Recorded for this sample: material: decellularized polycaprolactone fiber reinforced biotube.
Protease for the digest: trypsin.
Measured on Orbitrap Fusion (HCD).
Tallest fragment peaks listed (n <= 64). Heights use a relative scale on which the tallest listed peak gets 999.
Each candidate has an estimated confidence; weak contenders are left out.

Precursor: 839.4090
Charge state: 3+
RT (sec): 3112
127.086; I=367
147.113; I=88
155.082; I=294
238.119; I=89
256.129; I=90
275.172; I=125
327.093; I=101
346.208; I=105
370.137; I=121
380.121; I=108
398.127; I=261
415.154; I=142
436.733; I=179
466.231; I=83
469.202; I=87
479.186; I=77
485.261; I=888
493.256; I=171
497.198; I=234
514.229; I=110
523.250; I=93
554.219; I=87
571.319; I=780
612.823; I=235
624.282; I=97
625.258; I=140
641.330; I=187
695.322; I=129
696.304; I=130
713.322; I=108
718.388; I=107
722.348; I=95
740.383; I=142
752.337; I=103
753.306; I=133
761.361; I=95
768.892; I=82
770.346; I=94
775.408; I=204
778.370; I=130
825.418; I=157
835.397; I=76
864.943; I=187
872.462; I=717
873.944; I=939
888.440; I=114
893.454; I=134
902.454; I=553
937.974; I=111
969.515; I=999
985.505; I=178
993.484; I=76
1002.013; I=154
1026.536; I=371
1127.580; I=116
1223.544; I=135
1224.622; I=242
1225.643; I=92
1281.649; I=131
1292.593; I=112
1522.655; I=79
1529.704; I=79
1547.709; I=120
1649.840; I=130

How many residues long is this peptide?
30 residues in total.

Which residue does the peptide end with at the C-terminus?
Lysine [K].

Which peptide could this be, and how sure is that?
GNDGAVGAAGPP(ox)GPTGPTGPPGFPGAAGAK (prob. 90%)

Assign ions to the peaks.
* 127.086 = int GP-CO
* 147.113 = y1
* 155.082 = int GP
* 238.119 = int GPT-H2O
* 256.129 = int GPT
* 275.172 = y3
* 327.093 = b4-NH3
* 346.208 = y4
* 398.127 = b5-NH3
* 415.154 = b5
* 436.733 = y10 2+
* 466.231 = int PP(ox)GPT
* 485.261 = y11 2+
* 497.198 = b6-NH3
* 514.229 = b6
* 523.250 = int PP(ox)GPTG
* 554.219 = b7-NH3
* 571.319 = y7
* 612.823 = y14 2+
* 625.258 = b8-NH3
* 641.330 = y15 2+
* 713.322 = b9
* 718.388 = y8
* 740.383 = y17 2+
* 752.337 = b10-H2O
* 768.892 = y18 2+
* 770.346 = b10
* 775.408 = y9
* 825.418 = y19 2+
* 864.943 = y20-H2O 2+
* 872.462 = y10
* 873.944 = y20 2+
* 893.454 = y21-H2O 2+
* 902.454 = y21 2+
* 937.974 = y22 2+
* 969.515 = y11
* 993.484 = y24-NH3 2+
* 1002.013 = y24 2+
* 1026.536 = y12
* 1127.580 = y13
* 1281.649 = y15
* 1292.593 = b16
* 1529.704 = b19-H2O
* 1547.709 = b19
* 1649.840 = y19